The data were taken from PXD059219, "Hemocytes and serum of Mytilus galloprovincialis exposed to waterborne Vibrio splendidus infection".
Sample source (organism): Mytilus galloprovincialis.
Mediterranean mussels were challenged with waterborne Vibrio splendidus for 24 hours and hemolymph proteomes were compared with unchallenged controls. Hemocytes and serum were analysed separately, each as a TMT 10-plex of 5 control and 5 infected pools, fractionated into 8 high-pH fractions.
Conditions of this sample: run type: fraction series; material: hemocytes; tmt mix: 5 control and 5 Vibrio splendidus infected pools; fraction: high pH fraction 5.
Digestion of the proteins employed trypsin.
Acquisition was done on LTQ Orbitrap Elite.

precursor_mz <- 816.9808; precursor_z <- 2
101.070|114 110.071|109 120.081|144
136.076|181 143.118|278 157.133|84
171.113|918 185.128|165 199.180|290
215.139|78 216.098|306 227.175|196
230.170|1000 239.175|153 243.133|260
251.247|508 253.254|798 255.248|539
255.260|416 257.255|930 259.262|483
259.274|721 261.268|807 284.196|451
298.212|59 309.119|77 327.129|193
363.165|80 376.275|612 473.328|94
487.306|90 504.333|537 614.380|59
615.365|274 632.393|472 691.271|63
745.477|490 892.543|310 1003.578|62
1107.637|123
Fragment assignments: y1 at 376.275; y2 at 504.333; y3 at 632.393; y4 at 745.477; y5 at 892.543; y7 at 1107.637; b2 at 171.113; b3 at 284.196; y2-NH3 at 487.306; y3-H2O at 614.380; y3-NH3 at 615.365; y6-NH3 at 1003.578; a2 at 143.118; int(ALL) at 298.212; int(SQF) at 363.165; imm Q at 101.070; imm F at 120.081; intact tag at 230.170
Possible peptides:
#1 VALLESQFLQQK(tmt) (99%)
Mods: a TMT 6/10/11-plex tag on K12
Precursor error: +1.3 ppm
Share of listed intensity explained: 45%
Bonds covered: 8 of 11
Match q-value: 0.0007
Source protein: STE20-like kinase (MGAL_10B065022, A0A8B6CCH4)
Observed mass: 1631.947 Da